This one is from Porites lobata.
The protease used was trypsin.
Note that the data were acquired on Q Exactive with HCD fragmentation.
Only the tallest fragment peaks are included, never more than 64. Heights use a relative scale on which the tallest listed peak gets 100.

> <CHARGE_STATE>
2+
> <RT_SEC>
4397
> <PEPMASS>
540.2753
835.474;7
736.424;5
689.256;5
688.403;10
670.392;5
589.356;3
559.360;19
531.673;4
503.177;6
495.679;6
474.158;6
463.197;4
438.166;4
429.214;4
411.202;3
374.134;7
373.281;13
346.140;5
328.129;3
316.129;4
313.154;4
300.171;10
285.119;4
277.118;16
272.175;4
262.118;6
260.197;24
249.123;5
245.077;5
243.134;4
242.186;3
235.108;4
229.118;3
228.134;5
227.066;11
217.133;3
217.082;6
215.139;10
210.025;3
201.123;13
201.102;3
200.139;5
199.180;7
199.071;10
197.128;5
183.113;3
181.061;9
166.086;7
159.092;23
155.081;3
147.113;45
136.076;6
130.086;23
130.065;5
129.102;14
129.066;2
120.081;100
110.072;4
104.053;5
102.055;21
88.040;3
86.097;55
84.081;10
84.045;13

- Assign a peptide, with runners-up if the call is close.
  * EDFEWLIK (99%)

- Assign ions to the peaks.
  84.045 immonium E-H2O; 84.081 immonium K-NH3; 86.097 immonium L/I; 88.040 immonium D; 102.055 a1; 120.081 immonium F; 129.102 y1-H2O; 130.086 y1-NH3; 147.113 y1; 159.092 immonium W; 217.082 a2; 227.066 b2-H2O; 242.186 y2-H2O; 245.077 b2; 249.123 internal-FE-CO; 260.197 y2; 272.175 internal-WL-CO; 277.118 internal-FE; 300.171 internal-WL; 316.129 internal-EW; 373.281 y3; 374.134 b3-H2O; 411.202 internal-EWL-H2O; 429.214 internal-EWL; 463.197 internal-FEW; 503.177 b4-H2O; 559.360 y4; 670.392 y5-H2O; 688.403 y5; 689.256 b5-H2O; 835.474 y6

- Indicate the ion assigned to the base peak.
  The ion observed at m/z 120.081 is immonium F. It represents the immonium ion of phenylalanine.

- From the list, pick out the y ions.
  y1, y2, y3, y4, y5 and y6.

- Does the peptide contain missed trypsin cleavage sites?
  No.